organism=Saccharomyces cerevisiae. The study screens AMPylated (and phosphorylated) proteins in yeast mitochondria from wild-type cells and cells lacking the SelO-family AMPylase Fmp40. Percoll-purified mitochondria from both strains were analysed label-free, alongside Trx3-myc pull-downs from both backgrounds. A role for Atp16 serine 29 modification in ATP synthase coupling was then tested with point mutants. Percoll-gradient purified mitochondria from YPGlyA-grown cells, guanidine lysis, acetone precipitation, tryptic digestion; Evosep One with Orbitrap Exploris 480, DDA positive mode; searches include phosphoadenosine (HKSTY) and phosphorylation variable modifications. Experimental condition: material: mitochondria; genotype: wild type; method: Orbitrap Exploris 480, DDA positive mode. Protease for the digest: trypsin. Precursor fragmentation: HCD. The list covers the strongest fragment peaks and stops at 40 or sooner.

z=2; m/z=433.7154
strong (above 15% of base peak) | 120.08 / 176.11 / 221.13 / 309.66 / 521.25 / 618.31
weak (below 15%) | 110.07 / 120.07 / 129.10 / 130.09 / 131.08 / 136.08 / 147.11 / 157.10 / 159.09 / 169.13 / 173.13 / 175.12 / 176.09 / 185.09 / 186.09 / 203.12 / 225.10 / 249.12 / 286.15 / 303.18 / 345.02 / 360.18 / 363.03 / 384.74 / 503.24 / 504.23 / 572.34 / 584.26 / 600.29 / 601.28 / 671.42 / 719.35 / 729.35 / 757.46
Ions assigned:
175.12	y1 +R
303.18	y2 +Q
521.25	y4 +SM
618.31	y5 +P
309.66	y5^2+
719.35	y6 +T
360.18	y6^2+
249.12	b2 +FT
286.15	y2-NH3
503.24	y4-H2O
504.23	y4-NH3
600.29	y5-H2O
601.28	y5-NH3
221.13	a2
157.10	PS-CO internal
185.09	PS internal
120.08	imm. F
Proposed peptides:
* FTPSMQR 0.99
Formula: C37H59N11O11S | Intensity explained: 72% | Neutral mass: 865.416 Da | Order taken from the database: S4-M5